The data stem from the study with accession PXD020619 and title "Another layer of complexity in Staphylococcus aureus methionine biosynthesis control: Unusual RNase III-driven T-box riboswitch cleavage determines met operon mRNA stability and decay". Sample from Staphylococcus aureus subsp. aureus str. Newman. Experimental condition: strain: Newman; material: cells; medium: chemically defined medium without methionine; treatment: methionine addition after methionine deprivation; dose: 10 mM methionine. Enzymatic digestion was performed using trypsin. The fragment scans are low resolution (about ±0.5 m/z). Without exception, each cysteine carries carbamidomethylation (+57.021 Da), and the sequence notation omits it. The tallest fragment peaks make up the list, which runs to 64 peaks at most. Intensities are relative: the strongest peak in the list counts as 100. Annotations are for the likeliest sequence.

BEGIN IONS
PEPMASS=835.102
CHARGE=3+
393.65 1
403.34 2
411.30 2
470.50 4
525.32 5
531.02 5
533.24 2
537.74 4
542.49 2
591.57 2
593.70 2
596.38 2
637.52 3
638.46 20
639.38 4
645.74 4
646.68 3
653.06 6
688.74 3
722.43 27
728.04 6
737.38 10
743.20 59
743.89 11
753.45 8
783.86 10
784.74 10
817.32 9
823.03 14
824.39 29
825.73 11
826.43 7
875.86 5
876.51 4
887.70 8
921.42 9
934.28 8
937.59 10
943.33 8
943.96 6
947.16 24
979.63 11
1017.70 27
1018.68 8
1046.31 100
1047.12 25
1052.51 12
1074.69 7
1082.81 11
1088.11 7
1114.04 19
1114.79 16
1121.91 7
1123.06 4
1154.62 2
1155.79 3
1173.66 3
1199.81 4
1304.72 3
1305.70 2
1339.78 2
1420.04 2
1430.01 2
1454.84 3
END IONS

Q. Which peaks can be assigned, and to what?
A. 411.30 [y3 +PER[Label:13C(6)15N(4)]], 525.32 [y4 +N], 638.46 [y5 +L], 753.45 [y6 +D], 824.39 [y7 +A], 937.59 [y8 +L], 1074.69 [y9 +H], 1304.72 [y11 +TE], 653.06 [y11 2+], 887.70 [y15 2+], 1017.70 [y17 2+ +PY], 1046.31 [y18 2+ +G], 1114.04 [y19 2+ +K[Label:13C(6)15N(2)]], 743.20 [y19 3+], 470.50 [b4], 1199.81 [b10], 1430.01 [b12 +TE], 783.86 [b13 2+ +H], 826.43 [b7-NH3], 639.38 [y5 M+1], 1305.70 [y11 M+1]

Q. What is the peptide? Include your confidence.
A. YLK[Label:13C(6)15N(2)]GPYLQLDTEHLADLNPER[Label:13C(6)15N(4)]
P(correct): 99%

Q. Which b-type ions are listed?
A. b4, b10, b12 and b13.

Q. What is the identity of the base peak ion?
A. The peak at m/z 1046.31 belongs to y18 2+, i.e. the last 18 residues (GPYLQLDTEHLADLNPER), charge 2+.

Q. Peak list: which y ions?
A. y3, y4, y5, y6, y7, y8, y9, y11, y15, y17, y18 and y19.

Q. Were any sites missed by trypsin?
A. No, none.